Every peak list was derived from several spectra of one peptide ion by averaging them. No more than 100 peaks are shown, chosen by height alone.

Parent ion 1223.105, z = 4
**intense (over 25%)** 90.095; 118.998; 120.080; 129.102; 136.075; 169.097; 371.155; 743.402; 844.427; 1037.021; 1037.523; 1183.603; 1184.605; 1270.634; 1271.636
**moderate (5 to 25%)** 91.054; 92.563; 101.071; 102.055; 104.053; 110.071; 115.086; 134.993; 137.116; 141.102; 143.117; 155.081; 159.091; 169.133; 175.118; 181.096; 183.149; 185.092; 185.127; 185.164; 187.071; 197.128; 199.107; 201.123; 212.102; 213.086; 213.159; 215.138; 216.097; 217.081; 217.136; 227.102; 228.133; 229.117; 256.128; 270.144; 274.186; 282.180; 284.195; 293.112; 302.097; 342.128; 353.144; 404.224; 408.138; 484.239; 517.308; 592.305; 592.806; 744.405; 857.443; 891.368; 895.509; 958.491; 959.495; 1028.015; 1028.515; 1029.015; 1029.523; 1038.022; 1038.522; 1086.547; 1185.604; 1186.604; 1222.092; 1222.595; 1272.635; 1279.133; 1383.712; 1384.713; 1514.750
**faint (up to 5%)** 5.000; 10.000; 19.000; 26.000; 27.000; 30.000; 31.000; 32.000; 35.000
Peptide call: IVNDGIKYVIGHLC(cam)SSSTQPASDIYEDEGILMISPGATNPELTQR - fairly high
Chemical formula: C211H338N56O73S2
Cleavages seen: 13 of 44
Species: Escherichia coli
Peak identities: 101.071 Imm-Q; 102.055 Imm-E; 104.053 Imm-M; 110.071 Imm-H; 136.075 Imm-Y; 141.102 int PA-CO; 155.081 int PG; 169.097 int PA; 175.118 y1; 185.092 int SP; 185.164 a2; 187.071 int EG; 197.128 int LT-H2O; 199.107 int PE-CO; 201.123 int IS; 212.102 int NP; 213.159 b2; 215.138 int LT; 216.097 int TN; 227.102 int PE; 229.117 int DI; 256.128 int PAS; 284.195 int GIL; 293.112 int YE; 302.097 int DEG; 371.155 int PASD; 404.224 y3; 408.138 int YED; 484.239 int PASDI; 517.308 y4; 592.305 y11++; 592.806 y11++ isotope; 743.402 y6; 744.405 y6 isotope; 857.443 y7; 958.491 y8; 959.495 y8 isotope; 1028.015 b19-H2O++; 1028.515 b19-H2O++ isotope; 1029.015 b19-H2O++ 2nd isotope; 1029.523 b19-H2O++ 3rd isotope; 1037.021 b19++; 1037.523 b19++ isotope; 1038.022 b19++ 2nd isotope; 1038.522 b19++ 3rd isotope; 1086.547 y10; 1183.603 y11; 1184.605 y11 isotope; 1185.604 y11 2nd isotope; 1186.604 y11 3rd isotope; 1270.634 y12; 1271.636 y12 isotope; 1272.635 y12 2nd isotope; 1383.712 y13; 1384.713 y13 isotope; 1514.750 y14

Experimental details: The sample was obtained from Escherichia coli. The fragments were produced by HCD.